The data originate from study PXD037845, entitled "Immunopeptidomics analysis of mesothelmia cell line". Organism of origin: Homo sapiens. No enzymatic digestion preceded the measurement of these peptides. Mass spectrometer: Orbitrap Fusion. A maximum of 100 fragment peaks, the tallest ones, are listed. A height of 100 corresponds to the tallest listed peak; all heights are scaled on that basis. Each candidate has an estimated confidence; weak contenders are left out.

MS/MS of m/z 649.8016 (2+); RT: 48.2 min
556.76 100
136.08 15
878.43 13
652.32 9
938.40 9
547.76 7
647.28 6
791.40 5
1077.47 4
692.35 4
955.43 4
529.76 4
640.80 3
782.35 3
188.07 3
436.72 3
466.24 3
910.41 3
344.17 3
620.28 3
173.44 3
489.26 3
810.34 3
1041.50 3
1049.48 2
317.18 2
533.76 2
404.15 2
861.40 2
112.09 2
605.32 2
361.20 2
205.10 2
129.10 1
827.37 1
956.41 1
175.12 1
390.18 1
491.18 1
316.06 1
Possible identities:
* [Gln->pyro-Glu]-QEYSRYQRW (almost certain, 99%)
Mods: cyclisation to pyroglutamate on the N-terminus; Chemical formula: C59H79N17O17; Precursor error: +3.6 ppm; Share of listed intensity explained: 42%; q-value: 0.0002; Protein: Akirin-1 (AKIRIN1, Q9H9L7); Species: Homo sapiens; Neutral mass: 1297.589 Da; Residues whose order the peaks leave open: Q1-E2
Fragment matches: imm. R-NH3 (112.09) | imm. Y (136.08) | y1+ (205.10) | y2-NH3+ (344.17) | y2+ (361.20) | b3+ (404.15) | y3+ (489.26) | b4+ (491.18) | y7++ (529.76) | b8++ (547.76) | parent-H2O++ (640.80) | b5+ (647.28) | y4+ (652.32) | a6+ (782.35) | y5-NH3+ (791.40) | b6+ (810.34) | y6-NH3+ (878.43) | a7+ (910.41) | b7+ (938.40) | y7-NH3+ (1041.50) | b8-NH3+ (1077.47)